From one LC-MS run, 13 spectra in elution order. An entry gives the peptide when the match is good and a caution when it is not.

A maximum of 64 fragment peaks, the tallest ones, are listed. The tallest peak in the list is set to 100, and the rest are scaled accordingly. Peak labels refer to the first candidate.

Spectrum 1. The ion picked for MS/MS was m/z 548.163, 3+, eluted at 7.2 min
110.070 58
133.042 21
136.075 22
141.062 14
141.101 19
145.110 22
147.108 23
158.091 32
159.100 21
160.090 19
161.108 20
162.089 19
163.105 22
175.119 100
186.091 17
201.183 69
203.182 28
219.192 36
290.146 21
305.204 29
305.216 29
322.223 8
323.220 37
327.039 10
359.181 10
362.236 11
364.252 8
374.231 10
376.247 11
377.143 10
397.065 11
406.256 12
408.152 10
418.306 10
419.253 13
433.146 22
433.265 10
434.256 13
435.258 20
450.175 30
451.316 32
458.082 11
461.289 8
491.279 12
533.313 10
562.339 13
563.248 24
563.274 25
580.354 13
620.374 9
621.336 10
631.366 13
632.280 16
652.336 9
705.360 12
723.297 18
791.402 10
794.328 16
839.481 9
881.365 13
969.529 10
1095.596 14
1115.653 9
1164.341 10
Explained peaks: -
Suggested sequence: no confident match

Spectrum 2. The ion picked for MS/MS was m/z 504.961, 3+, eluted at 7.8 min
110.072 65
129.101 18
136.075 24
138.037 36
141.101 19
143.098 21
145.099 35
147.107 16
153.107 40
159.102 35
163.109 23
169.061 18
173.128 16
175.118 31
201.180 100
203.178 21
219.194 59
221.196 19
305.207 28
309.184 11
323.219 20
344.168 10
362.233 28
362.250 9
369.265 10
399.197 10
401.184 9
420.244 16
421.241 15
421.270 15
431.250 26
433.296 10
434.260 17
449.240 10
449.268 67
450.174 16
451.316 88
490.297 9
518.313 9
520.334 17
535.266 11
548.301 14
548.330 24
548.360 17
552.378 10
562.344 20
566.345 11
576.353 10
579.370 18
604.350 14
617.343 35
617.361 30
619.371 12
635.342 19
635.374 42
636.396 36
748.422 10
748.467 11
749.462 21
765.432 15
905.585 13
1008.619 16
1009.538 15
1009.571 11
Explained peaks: 451.316 y1 +K[iTRAQ8plex], 579.370 y2 +Q, 636.396 y3 +G, 765.432 y4 +E, 362.233 b1 +[iTRAQ8plex]-G, 449.268 b2 +S, 548.330 b3 +V, 635.374 b4 +S, 562.344 y2-NH3, 619.371 y3-NH3, 748.422 y4-NH3, 431.250 b2-H2O, 617.361 b4-H2O, 421.270 a2, 520.334 a3
Suggested sequence: [iTRAQ8plex]-GSVSLEGQK[iTRAQ8plex]
Match confidence: high, 90%
Modified residues: an iTRAQ 8-plex tag on the N-terminus and an iTRAQ 8-plex tag on K9
Explained intensity: 30%
Bond coverage: 8 of 8
Taxon: Arachis hypogaea

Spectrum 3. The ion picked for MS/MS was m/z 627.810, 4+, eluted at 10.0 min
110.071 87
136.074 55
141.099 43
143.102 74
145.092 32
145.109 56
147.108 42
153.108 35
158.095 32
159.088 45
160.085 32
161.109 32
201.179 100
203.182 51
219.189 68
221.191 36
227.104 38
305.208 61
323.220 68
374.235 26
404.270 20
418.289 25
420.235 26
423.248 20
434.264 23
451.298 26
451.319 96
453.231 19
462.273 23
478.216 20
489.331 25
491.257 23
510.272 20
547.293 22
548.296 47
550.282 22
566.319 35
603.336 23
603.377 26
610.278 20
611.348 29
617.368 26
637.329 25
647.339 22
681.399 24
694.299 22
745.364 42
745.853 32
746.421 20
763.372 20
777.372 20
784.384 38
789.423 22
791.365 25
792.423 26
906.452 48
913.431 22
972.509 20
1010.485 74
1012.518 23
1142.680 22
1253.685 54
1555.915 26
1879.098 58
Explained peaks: 647.339 y5, 784.384 y6 +H, 913.431 y7 +E, 1010.485 y8 +P, 745.364 y13++, 566.319 b3 +[iTRAQ8plex]-SSS, 792.423 b5 +PE, 906.452 b6 +N, 158.095 y1-NH3, 548.296 b3-H2O, 110.071 imm H
Suggested sequence: [iTRAQ8plex]-SSSPENIVGDAHPEHQMVNR
Match confidence: high, 90%
Modified residues: an iTRAQ 8-plex tag on the N-terminus
Explained intensity: 20%
Bond coverage: 8 of 19
Taxon: Arachis hypogaea

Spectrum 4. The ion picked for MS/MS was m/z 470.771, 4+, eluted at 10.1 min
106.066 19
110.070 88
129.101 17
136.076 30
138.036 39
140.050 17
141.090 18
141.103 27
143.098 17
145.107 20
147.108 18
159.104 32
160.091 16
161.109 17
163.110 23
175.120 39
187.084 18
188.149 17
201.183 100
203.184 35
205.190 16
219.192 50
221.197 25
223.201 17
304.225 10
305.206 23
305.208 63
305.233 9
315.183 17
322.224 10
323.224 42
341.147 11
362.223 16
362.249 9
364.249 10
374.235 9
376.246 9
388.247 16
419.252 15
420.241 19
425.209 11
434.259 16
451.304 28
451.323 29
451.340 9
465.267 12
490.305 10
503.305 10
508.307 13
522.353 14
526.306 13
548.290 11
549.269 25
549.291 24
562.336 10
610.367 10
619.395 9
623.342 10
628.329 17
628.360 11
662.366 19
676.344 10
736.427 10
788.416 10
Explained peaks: -
Suggested sequence: unidentified

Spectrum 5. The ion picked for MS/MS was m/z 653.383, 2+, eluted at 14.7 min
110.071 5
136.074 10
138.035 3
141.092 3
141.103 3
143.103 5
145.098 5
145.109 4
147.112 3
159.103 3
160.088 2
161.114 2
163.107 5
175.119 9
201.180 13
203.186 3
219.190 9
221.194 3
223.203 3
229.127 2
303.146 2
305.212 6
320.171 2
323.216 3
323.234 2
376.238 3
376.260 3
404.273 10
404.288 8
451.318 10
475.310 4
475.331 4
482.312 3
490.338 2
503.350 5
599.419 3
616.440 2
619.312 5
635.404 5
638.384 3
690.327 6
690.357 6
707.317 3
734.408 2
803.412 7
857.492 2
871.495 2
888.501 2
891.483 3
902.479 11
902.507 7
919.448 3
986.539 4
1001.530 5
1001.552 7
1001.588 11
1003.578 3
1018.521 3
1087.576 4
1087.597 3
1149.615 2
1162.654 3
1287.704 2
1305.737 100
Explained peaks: 175.119 y1 +R, 690.327 y8, 803.412 y9 +I, 902.479 y10 +V, 404.288 b1 +[iTRAQ8plex]-V, 503.350 b2 +V, 616.440 b3 +I, 1003.578 b8, 305.212 cleaved tag
Suggested sequence: [iTRAQ8plex]-VVIAGGAMAGR
Match confidence: moderate, 65%

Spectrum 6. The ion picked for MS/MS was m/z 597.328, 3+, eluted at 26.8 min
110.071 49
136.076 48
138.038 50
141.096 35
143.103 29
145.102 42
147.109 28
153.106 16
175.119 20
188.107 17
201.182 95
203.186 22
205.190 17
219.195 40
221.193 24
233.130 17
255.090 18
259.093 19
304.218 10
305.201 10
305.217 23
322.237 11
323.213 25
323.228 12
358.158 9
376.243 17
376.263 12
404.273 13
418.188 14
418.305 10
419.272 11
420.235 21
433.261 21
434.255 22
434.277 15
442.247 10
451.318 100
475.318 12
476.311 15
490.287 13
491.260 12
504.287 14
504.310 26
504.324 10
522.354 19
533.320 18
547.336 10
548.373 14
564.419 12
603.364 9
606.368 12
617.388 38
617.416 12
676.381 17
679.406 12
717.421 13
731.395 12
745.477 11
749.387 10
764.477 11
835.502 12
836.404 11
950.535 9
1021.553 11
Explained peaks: 451.318 y1 +K[iTRAQ8plex], 420.235 b1 +[iTRAQ8plex]-D, 533.320 b2 +L, 749.387 b4 +ES, 731.395 b4-H2O
Suggested sequence: [iTRAQ8plex]-DLESISMVC[Carbamidomethyl]K[iTRAQ8plex]
Match confidence: very low, 30%

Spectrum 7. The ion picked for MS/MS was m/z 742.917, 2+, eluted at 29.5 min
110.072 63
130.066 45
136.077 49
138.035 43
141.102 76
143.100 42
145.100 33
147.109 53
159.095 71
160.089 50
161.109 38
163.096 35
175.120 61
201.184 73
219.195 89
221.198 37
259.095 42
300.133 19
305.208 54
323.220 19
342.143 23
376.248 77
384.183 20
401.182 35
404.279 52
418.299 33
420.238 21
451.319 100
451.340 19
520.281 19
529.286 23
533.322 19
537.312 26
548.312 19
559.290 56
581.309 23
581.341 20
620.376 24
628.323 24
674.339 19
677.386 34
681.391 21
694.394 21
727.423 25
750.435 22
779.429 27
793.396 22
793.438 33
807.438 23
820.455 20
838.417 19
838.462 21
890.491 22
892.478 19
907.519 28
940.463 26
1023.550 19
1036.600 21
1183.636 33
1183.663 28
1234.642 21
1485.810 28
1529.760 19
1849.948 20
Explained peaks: -
Suggested sequence: no peptide assigned

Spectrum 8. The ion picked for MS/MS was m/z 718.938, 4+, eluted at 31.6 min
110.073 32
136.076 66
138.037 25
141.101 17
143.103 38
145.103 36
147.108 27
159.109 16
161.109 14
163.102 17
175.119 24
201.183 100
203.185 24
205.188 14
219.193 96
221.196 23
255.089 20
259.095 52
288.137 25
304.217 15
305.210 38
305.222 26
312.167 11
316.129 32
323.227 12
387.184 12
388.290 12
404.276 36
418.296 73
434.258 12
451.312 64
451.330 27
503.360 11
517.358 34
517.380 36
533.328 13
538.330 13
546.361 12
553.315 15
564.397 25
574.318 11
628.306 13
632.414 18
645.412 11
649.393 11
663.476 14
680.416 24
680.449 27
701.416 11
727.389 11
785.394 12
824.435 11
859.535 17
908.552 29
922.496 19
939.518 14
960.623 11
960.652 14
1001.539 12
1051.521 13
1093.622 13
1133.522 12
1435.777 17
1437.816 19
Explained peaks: 451.312 y1 +K[iTRAQ8plex], 564.397 y2 +L, 663.476 y3 +V, 960.652 y6 +PTV, 418.296 b1 +[iTRAQ8plex]-L, 517.358 b2 +V, 680.416 b3 +Y, 908.552 b5 +LD, 1093.622 b7 +NA, 136.076 imm Y, 305.210 cleaved tag
Suggested sequence: [iTRAQ8plex]-LVYLDNAATSQK[iTRAQ8plex]PTVVLK[iTRAQ8plex]
Match confidence: high, 90%
Modified residues: an iTRAQ 8-plex tag on the N-terminus, an iTRAQ 8-plex tag on K12 and an iTRAQ 8-plex tag on K18
Explained intensity: 25%
Bond coverage: 9 of 17

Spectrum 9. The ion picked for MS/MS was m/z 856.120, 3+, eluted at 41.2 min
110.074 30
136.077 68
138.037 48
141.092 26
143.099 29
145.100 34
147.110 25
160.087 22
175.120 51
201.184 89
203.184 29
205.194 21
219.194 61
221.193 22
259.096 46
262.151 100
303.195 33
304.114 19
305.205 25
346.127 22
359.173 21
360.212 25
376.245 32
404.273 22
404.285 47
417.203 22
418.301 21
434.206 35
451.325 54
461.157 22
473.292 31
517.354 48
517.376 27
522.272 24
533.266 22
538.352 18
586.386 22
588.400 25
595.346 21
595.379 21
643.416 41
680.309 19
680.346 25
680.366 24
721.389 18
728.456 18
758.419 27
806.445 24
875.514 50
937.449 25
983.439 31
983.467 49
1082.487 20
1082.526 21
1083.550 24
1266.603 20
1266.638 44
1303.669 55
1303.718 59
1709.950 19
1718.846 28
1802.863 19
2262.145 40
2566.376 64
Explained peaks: 175.120 y1 +R, 937.449 y8, 1303.669 y11 +PLR, 376.245 b1 +[iTRAQ8plex]-A, 588.400 b3 +LV, 806.445 b12-H2O++, 1709.950 b13-NH3
Suggested sequence: [iTRAQ8plex]-ALVC[Carbamidomethyl]VAETDPLRPAGENFFR
Match confidence: low, 40%

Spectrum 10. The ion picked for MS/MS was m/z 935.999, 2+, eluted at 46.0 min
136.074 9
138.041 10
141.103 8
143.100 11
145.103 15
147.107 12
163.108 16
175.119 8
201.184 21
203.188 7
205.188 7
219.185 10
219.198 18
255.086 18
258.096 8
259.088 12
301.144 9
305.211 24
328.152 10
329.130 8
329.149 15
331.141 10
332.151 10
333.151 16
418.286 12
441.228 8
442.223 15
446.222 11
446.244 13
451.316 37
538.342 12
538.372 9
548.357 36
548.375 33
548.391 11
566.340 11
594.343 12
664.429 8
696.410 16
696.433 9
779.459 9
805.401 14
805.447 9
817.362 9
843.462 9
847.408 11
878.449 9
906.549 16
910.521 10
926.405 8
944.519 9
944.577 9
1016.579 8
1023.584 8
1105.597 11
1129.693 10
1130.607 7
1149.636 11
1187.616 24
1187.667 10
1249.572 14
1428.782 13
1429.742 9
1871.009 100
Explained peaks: -
Suggested sequence: no reliable match

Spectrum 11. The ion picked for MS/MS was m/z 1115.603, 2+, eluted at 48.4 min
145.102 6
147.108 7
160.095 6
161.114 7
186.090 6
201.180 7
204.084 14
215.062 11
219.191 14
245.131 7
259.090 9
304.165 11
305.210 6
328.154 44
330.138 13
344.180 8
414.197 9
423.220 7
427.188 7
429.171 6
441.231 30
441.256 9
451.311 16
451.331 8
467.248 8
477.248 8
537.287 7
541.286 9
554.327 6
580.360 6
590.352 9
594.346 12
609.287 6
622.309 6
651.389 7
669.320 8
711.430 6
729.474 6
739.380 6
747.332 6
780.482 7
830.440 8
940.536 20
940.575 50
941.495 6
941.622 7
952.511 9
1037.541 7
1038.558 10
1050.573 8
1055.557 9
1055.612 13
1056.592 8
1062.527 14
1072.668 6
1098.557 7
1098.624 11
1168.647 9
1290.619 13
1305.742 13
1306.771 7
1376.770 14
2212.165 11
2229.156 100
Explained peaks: -
Suggested sequence: no peptide assigned

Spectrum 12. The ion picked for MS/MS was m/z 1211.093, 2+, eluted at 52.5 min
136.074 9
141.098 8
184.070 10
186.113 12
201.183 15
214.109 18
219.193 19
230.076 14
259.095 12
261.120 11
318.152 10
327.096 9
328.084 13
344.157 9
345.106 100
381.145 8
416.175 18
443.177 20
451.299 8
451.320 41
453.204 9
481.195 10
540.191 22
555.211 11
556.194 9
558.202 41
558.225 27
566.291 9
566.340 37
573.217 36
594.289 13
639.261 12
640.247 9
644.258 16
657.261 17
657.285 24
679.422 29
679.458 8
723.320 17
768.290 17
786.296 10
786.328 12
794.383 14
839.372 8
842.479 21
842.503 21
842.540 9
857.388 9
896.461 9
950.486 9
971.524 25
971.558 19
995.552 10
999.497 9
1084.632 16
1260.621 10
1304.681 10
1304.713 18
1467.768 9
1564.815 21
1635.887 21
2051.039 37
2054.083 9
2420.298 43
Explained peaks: -
Suggested sequence: none found

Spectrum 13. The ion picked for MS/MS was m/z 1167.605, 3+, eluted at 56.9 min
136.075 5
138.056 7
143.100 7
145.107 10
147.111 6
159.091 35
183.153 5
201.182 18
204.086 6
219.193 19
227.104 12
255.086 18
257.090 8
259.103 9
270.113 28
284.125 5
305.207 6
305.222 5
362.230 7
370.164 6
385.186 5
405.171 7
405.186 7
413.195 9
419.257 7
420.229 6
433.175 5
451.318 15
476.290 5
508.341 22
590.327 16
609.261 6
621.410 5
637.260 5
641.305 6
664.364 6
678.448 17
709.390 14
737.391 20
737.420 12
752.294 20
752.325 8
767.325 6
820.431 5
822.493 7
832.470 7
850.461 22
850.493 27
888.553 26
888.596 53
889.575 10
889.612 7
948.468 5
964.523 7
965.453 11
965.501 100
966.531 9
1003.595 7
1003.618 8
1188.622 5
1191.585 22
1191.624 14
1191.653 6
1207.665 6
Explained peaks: -
Suggested sequence: unidentified

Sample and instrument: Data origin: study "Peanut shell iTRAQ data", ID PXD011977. The sample under study is from Arachis hypogaea. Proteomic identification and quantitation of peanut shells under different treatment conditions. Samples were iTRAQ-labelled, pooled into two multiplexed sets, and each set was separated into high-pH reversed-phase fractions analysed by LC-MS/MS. Sample details: run type: fraction series; material: shell; extract: high-pH reversed-phase peptide fraction; itraq channels: mixed treatment conditions. The digesting enzyme was trypsin. MS used: TripleTOF 5600.